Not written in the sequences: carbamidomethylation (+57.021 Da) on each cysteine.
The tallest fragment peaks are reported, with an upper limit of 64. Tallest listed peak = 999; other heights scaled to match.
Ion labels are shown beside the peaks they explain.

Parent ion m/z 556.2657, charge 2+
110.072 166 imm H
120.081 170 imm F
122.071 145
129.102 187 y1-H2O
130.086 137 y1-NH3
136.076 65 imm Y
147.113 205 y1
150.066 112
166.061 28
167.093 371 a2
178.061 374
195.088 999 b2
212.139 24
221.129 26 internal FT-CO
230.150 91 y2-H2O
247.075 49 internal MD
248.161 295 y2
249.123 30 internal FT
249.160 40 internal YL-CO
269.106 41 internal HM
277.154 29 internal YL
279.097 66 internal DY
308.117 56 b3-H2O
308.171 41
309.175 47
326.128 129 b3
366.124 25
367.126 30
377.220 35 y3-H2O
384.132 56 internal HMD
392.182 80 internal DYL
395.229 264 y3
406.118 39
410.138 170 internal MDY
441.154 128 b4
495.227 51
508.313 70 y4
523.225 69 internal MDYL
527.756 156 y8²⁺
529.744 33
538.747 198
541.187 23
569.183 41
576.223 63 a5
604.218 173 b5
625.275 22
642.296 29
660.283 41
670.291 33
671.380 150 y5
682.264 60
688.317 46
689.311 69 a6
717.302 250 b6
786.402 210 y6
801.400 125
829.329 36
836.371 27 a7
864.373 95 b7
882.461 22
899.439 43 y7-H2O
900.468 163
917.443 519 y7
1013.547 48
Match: GHMDYLFTK
How sure: near certain
Modified residues: none | Calculated monoisotopic mass: 1110.5168 Da | Error: +0.0 ppm | Cleavages seen: 8 of 8 | Source protein: Uroplakin-1a (UPK1A, O00322) | Residues: 208-216 | Protein's organism: Homo sapiens | Precursor neutral mass: 1110.517 Da

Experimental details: Taxon: Homo sapiens. Fragmented by HCD.